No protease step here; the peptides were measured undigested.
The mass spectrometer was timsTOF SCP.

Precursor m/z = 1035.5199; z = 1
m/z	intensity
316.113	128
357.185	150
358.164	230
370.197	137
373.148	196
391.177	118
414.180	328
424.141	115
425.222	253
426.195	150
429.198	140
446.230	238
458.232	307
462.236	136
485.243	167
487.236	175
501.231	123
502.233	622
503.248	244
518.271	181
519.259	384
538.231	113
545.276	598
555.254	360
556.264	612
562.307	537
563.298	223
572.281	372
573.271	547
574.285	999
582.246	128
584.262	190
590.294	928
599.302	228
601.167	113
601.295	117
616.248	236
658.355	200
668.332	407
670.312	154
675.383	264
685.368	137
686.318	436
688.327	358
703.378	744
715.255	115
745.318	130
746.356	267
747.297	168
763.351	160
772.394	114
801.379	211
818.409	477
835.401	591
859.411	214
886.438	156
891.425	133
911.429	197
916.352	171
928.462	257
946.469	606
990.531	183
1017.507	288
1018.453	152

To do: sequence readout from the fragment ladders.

From precursor m/z 1035.5199 and charge 1+, the neutral mass comes to 1034.513 Da.

Reading the y ions from the C-terminus, with water plus a proton (19.018) as the start:
y? 446.230: +427.212 = unidentified residues
y? 574.285: +128.055 = a gap, perhaps Q, or A + G
y? 688.327: +114.042 = N
y? 835.401: +147.074 = F
Delta (MH+ - last y): 200.12 = a gap, perhaps L/I + S, or T + V

For the b series, read from the N-terminus and start from a proton (1.007):
b? 462.236: +461.229 = unidentified residues
b? 519.259: +57.023 = G
b? 590.294: +71.035 = A
b? 703.378: +113.084 = L/I
b? 818.409: +115.031 = D
b? 946.469: +128.060 = Q
From: last b ion; to: whole peptide (MH+ - H2O); difference: 71.04 = A

Combined: {200.12}FNGALDQA. These steps give only the mass of each gap. L is written for L/I.

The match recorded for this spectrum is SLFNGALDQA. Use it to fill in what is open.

200.12: SL, 200.116 by calculation
Total: 1034.503 Da calculated, 1034.513 Da from the precursor.

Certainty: confident
Peak identities: 446.230 [y4], 462.236 [b4], 502.233 [b5-NH3], 519.259 [b5], 562.307 [a6], 572.281 [b6-H2O], 573.271 [b6-NH3], 574.285 [y6], 590.294 [b6], 670.312 [y7-H2O], 675.383 [a7], 685.368 [b7-H2O], 688.327 [y7], 703.378 [b7], 801.379 [b8-NH3], 818.409 [b8], 835.401 [y8], 928.462 [b9-H2O], 946.469 [b9], 1017.507 [prec-H2O]